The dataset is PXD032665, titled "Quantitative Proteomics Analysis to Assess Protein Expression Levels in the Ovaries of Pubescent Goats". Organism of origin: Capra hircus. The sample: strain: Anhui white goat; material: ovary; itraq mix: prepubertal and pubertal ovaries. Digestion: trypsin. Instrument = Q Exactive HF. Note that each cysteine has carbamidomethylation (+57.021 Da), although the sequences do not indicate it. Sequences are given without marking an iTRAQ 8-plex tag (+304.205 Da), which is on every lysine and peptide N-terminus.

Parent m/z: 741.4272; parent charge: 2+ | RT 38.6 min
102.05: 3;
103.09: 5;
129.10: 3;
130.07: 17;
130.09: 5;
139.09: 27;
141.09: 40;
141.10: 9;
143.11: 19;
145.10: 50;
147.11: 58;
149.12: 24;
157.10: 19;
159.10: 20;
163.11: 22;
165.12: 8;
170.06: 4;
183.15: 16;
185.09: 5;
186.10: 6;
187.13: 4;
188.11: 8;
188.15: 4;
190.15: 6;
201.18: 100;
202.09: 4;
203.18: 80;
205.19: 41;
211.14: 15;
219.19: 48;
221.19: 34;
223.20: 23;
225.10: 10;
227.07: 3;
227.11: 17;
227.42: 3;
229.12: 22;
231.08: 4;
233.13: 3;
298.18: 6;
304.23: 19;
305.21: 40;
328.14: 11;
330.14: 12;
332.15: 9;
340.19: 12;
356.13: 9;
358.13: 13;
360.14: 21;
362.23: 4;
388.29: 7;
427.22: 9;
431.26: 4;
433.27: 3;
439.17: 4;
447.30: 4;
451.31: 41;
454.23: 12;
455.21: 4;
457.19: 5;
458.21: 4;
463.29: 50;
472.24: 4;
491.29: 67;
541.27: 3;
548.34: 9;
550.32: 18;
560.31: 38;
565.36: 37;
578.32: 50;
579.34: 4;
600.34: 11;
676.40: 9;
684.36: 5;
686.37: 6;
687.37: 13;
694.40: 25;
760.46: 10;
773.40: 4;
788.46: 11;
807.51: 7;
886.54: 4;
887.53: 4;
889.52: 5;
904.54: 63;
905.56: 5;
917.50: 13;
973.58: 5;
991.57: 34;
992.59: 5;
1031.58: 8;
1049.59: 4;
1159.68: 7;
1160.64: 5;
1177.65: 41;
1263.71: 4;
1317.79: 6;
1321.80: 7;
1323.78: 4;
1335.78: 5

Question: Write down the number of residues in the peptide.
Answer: Residues: 7.

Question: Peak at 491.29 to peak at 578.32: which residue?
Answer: For a gap of 87.03, the match is serine (S), with residue mass 87.03.

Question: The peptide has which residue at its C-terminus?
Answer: Lysine [K].

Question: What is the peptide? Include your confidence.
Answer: WSPLENK
Conf.: 0.95

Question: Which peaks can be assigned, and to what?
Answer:
m/z 451.31: y1
m/z 565.36: y2
m/z 694.40: y3
m/z 904.54: y5
m/z 991.57: y6
m/z 491.29: b1
m/z 578.32: b2
m/z 788.46: b4
m/z 917.50: b5
m/z 548.34: y2-NH3
m/z 560.31: b2-H2O
m/z 463.29: a1
m/z 550.32: a2
m/z 760.46: a4
m/z 340.19: int(PLE)
m/z 102.05: immonium E
m/z 305.21: tag ion

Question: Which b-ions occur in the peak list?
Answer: b1, b2, b4 and b5.

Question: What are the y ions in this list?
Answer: y1, y2, y3, y5 and y6.

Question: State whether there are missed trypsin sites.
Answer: Missed cleavages: none.